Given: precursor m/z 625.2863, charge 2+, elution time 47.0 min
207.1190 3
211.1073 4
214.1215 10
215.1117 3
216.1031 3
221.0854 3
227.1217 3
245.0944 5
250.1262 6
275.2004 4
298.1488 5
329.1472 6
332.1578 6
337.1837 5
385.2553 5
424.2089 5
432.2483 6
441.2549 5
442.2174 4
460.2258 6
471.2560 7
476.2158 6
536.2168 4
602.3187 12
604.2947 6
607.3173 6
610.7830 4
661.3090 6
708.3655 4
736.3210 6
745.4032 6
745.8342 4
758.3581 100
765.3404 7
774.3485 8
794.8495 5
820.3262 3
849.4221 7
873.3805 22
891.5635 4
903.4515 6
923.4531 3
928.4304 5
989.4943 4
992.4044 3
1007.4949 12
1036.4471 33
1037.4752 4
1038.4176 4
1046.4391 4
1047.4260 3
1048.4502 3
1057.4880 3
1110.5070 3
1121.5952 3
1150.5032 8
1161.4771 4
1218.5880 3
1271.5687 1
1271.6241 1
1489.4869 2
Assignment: VNYDPANWDR
Confidence in the match: 99%
Intensity explained: 44%; Bonds covered: 6 of 9; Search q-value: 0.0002; Measured neutral mass: 1248.558 Da; Order taken from the database: A6-N7, W8-R10
What each peak is: 758.3581 (y6) | 1036.4471 (y8) | 873.3805 (y7) | 214.1215 (b2) | 1150.5032 (y9) | 774.3485 (b7) | 476.2158 (y3) | 661.3090 (y5)

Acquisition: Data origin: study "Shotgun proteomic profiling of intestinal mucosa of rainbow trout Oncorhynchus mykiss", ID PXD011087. Material from Oncorhynchus mykiss was analysed. Experimental condition: material: posterior intestinal mucosa; treatment: Yersinia ruckeri biotype 2 (A7959-11) bath exposure; time: 3 days post exposure; extract: FASP tryptic digest. Digestion: trypsin. Acquisition was done on TripleTOF 5600.